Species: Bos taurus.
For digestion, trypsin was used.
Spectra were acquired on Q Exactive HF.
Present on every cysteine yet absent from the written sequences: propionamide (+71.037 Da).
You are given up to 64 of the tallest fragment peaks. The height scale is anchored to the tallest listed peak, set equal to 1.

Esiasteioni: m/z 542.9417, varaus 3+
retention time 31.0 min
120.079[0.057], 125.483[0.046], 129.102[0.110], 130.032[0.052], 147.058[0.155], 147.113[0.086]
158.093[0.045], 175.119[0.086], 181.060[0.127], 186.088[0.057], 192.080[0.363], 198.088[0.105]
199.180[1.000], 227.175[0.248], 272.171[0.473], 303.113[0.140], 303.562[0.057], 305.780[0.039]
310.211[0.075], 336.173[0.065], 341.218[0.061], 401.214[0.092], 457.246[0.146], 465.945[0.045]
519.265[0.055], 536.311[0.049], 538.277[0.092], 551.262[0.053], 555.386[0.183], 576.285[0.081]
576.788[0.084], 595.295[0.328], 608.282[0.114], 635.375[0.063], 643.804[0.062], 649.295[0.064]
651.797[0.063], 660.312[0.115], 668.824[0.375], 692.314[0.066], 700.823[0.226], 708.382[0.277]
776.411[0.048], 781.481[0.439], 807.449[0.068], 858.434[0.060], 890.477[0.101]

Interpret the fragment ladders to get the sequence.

Precursor record: m/z 542.9417 | charge 3+ | neutral mass 1625.803 Da.

Here is the y series, read from the C-terminus and starting from water plus a proton (19.018):
y1 175.119: +156.101 = R
y2 272.171: +97.052 = P
y3 401.214: +129.043 = E
y4 538.277: +137.063 = H
y5 595.295: +57.018 = G
y6 708.382: +113.087 = L/I
y7 807.449: +99.067 = V
Whole peptide (MH+) minus the last y ion: 819.36 = unidentified residues

In the b series, reading runs from the N-terminus and begins at a proton (1.007):
b2 227.175: +226.168 = a gap consistent with L/I + L/I
b3 341.218: +114.043 = N

Joining the ladders at b 341.218 and y 807.449: 479.15 = unidentified residues

So far the sequence reads [226.168 Da]N[479.15 Da]VLGHEPR, with masses in place of the unread parts. L = Leu or Ile.

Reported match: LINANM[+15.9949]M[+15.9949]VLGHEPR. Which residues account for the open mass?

226.168 = LI (calculated 226.168)
479.15 = ANM[+15.9949]M[+15.9949] (calculated 479.151)
Calculated mass 1625.802 Da; observed 1625.803 Da.

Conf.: very high, 99%
Marked peaks: 199.180 [a2] | 272.171 [y2] | 668.824 [y12-CH4SO(2+)] | 595.295 [y5] | 708.382 [y6] | 227.175 [b2] | 700.823 [y12(2+)] | 608.282 [y10(2+)] | 401.214 [y3] | 538.277 [y4] | 175.119 [y1] | 576.788 [y10-CH4SO(2+)+i] | 576.285 [y10-CH4SO(2+)] | 807.449 [y7] | 692.314 [y12-NH3(2+)] | 643.804 [y11(2+)] | 341.218 [b3] | 186.088 [int(NA)] | 519.265 [y9-CH4SO(2+)] | 551.262 [y9(2+)] | 158.093 [y1-NH3]